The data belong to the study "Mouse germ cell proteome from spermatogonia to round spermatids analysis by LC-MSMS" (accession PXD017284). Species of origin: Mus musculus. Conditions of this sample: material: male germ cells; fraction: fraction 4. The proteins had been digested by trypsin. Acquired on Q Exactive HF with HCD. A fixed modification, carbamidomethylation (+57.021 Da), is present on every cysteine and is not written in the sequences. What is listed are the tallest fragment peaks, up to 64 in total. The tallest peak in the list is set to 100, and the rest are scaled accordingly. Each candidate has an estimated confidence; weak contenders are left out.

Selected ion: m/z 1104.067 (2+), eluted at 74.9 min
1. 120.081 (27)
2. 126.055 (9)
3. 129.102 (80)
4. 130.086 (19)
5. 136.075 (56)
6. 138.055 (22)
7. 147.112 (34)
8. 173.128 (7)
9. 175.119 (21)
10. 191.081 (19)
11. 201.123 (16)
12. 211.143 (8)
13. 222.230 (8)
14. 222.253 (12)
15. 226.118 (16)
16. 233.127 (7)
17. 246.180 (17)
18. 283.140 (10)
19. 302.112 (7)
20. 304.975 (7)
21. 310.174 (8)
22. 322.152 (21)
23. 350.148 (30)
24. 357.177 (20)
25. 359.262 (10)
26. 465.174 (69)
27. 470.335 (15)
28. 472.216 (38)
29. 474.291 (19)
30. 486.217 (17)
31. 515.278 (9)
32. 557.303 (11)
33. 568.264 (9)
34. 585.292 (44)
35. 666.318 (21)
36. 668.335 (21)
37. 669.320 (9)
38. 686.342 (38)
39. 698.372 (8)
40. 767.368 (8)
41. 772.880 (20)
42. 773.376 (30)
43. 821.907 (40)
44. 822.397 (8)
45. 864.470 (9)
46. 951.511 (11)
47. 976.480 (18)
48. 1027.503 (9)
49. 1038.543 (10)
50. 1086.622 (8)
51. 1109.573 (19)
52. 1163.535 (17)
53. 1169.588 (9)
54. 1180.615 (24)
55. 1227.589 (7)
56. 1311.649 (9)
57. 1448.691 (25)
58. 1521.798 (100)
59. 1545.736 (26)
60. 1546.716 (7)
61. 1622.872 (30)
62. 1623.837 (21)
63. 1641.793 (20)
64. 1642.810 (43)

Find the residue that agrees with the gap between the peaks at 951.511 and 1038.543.
That is a gap of 87.032, so it matches serine (S) (residue mass 87.032).

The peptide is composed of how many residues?
Number of residues: 22.

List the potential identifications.
1) GNKGDITPLMAASSGGYLDIVK - secure, 99%

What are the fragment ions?
y15 at 1521.80, y1-18 at 129.10, immonium Y at 136.08, b6 at 585.29, b7 at 686.34, b5 at 472.22, y1 at 147.11, y16 at 1622.87, y12 at 1180.62, b7-18 at 668.34, y4 at 474.29, y1-17 at 130.09, y11 at 1109.57, y2 at 246.18, y9 at 951.51, a6 at 557.30, y3 at 359.26, y10 at 1038.54, b3-17 at 283.14, b7-17 at 669.32, y8 at 864.47, y13 at 1311.65, b12 at 1169.59, b6-17 at 568.26, int(PL) at 211.14

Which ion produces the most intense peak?
At m/z 1521.798 the ion is y15, which denotes the last 15 residues (PLMAASSGGYLDIVK), charge 1+.